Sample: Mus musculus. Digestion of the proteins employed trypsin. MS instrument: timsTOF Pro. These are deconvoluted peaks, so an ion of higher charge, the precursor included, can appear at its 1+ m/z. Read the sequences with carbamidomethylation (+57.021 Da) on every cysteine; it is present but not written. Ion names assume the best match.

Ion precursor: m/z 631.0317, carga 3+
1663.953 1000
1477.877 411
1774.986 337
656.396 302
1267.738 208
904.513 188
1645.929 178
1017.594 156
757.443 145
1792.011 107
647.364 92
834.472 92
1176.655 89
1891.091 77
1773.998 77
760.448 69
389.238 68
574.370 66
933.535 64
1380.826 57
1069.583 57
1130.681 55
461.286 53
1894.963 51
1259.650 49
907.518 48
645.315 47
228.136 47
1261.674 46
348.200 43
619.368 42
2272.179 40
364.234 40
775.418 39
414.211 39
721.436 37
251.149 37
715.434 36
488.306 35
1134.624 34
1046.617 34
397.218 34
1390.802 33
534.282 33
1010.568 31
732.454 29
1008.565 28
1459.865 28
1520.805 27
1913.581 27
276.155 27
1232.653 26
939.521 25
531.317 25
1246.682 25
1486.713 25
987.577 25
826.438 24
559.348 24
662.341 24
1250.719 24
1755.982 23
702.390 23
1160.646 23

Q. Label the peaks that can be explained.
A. 276.16 -> y_2 +EK | 389.24 -> y_3 +L | 488.31 -> y_4 +V | 559.35 -> y_5 +A | 656.40 -> y_6 +P | 757.44 -> y_7 +T | 904.51 -> y_8 +F | 1017.59 -> y_9 +L | 1130.68 -> y_10 +I | 1267.74 -> y_11 +H | 1380.83 -> y_12 +L | 1477.88 -> y_13 +P | 1663.95 -> y_14 +W | 1792.01 -> y_15 +Q | 228.14 -> b_2 +VQ | 414.21 -> b_3 +W | 987.58 -> b_8 | 702.39 -> b_12 2+ | 1250.72 -> y_11-NH3 | 1459.87 -> y_13-H2O | 1645.93 -> y_14-H2O | 1774.00 -> y_15-H2O | 1774.99 -> y_15-NH3 | 1891.09 -> precursor | 251.15 -> internal-LH | 348.20 -> internal-PLH | 364.23 -> internal-LHI | 461.29 -> internal-PLHI | 534.28 -> internal-WPLH | 574.37 -> internal-PLHIL | 721.44 -> internal-PLHILF

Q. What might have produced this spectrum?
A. VQWPLHILFTPAVLEK, 99%